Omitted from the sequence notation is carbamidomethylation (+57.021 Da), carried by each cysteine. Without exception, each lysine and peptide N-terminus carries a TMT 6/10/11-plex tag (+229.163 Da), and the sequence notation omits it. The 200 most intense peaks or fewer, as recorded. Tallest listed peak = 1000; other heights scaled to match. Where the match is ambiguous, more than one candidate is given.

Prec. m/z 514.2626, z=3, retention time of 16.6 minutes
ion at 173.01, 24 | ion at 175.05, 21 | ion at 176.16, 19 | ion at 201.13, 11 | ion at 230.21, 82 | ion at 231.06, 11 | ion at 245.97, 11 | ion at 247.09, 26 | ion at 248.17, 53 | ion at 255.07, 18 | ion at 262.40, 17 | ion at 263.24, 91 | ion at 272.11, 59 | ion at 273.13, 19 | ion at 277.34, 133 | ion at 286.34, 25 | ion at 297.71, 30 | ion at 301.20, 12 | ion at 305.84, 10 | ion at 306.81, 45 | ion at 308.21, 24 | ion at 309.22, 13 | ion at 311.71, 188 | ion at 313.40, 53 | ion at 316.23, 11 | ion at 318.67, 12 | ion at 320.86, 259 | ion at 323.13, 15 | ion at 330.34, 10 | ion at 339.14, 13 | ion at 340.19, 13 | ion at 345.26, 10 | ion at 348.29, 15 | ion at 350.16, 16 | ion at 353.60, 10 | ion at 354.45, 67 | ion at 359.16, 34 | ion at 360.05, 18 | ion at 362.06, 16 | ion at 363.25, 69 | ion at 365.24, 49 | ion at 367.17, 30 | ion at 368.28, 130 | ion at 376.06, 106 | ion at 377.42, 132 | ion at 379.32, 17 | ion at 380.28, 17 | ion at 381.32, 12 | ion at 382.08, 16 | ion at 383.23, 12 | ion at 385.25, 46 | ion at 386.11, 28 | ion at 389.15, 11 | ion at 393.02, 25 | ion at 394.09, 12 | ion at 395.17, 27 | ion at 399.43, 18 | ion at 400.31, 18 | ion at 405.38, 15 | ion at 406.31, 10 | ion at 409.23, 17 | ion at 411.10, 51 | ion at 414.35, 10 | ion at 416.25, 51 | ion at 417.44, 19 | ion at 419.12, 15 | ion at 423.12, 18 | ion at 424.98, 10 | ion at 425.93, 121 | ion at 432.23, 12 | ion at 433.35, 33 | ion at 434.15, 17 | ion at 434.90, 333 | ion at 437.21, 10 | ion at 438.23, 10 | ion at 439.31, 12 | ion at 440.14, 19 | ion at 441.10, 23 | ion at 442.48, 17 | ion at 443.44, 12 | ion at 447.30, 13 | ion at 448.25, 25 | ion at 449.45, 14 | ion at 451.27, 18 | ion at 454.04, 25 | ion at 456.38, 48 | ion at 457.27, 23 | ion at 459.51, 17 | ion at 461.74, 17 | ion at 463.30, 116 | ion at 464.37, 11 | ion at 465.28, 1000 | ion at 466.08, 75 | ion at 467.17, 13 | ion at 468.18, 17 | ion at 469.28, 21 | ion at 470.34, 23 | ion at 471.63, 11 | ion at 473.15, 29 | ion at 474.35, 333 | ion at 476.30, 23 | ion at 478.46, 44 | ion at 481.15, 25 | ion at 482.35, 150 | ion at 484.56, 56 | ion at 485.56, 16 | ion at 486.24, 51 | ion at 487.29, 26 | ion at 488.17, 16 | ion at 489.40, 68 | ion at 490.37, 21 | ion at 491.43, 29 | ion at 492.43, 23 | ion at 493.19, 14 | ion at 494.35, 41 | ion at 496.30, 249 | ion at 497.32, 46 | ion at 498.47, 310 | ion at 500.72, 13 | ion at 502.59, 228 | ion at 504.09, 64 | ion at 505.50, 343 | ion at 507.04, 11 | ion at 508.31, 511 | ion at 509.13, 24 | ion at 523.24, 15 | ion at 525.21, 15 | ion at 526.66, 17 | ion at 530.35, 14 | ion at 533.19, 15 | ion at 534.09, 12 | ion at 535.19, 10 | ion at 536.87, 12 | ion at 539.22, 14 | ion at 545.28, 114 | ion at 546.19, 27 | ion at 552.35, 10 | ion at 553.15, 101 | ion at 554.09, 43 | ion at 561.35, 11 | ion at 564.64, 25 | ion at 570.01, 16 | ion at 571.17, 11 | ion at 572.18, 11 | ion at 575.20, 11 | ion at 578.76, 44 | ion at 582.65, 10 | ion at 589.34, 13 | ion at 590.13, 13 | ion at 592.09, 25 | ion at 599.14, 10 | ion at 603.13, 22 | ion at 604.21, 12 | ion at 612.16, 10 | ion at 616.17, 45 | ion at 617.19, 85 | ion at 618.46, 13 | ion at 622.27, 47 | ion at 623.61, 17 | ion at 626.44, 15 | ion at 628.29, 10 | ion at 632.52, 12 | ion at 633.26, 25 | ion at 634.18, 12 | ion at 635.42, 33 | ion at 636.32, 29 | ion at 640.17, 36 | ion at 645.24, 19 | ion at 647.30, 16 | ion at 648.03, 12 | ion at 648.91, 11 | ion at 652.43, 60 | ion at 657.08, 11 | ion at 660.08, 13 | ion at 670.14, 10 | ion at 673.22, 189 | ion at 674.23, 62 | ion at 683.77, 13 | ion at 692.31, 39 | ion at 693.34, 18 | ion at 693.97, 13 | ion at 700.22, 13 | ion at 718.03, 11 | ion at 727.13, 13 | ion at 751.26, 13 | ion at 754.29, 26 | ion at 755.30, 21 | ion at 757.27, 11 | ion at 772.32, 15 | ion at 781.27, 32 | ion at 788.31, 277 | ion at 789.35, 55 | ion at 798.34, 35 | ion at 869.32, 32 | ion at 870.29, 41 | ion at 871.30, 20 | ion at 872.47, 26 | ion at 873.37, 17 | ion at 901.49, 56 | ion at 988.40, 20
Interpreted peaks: 508.31 is prec-18^3 | 434.90 is b(6)^2 | 498.47 is b(8)^2 | 788.31 is y(7) | 320.86 is b(4)^2 | 673.22 is y(6) | 277.34 is b(3)^2 | 377.42 is b(5)^2 | 368.28 is y(3)-17 or b(5)-18^2 | 425.93 is b(6)-18^2 | 463.30 is b(7)^2 | 545.28 is y(4) | 376.06 is y(10)^3 | 553.15 is b(3) | 674.23 is y(6) isotope | 272.11 is y(2) | 901.49 is y(8) | 789.35 is y(7) isotope | 416.25 is b(2) | 385.25 is y(3) | 616.17 is y(5) | 554.09 is b(3) isotope | 640.17 is b(4) | 359.16 is b(1) | 546.19 is y(4) isotope | 175.05 is y(1) | 988.40 is y(9) | 417.44 is b(2) isotope
First choice: EGHSLDGACIPR (confident)
Molecular formula: C61[13C]4H106N19[15N]O21S; Monoisotopic mass: 1539.7667 Da; Share of listed intensity explained: 35%; Taxon: Homo sapiens; Precursor neutral mass: 1539.766 Da; Order not shown by the fragments: none

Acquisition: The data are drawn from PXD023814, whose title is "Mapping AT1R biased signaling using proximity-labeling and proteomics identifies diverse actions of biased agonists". Sample species: Homo sapiens. Sample details: material: cells (streptavidin-enriched proximity-labeled proteins); genotype: doxycycline-inducible AT1R-APEX overexpression; extract: biotin-streptavidin enrichment; method: TMT multiplexed labeling, Orbitrap. Cleavage enzyme: trypsin. How were the ions fragmented? By CID. Low-resolution MS/MS; allow 0.5 m/z on fragment masses.